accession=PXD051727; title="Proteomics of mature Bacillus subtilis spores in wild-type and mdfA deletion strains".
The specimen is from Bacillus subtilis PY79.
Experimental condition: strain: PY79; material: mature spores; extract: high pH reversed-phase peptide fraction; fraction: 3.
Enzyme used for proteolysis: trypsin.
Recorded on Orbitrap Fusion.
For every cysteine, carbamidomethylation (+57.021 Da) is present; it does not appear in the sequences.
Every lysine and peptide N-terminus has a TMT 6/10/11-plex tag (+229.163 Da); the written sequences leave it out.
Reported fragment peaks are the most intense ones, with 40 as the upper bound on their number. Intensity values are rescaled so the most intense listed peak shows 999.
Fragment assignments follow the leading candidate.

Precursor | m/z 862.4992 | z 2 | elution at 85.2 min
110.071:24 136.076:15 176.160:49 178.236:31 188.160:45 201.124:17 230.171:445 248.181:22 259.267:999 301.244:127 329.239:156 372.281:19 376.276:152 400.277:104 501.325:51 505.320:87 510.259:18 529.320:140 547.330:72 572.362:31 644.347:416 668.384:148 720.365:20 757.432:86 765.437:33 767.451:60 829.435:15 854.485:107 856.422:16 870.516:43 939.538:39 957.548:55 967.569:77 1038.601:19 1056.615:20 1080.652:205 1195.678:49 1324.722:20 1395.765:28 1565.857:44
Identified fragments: 376.276 y1 +K, 505.320 y2 +E, 668.384 y3 +Y, 767.451 y4 +V, 854.485 y5 +S, 967.569 y6 +L, 1080.652 y7 +L, 1195.678 y8 +N(deam), 1324.722 y9 +E, 1395.765 y10 +A, 329.239 b1 +V, 400.277 b2 +A, 529.320 b3 +E, 644.347 b4 +N(deam), 757.432 b5 +L, 870.516 b6 +L, 957.548 b7 +S, 1056.615 b8 +V, 939.538 b7-H2O, 1038.601 b8-H2O, 301.244 a1, 372.281 a2, 501.325 a3, 201.124 internal LS, 136.076 immonium Y, 230.171 intact tag
Candidates, best first: {"VAEN(deam)LLSVYEK": 0.99}
Modified residues: deamidation on N4; Molecular formula: C73[13C]8H132N14[15N]2O24; Monoisotopic mass: 1722.9809 Da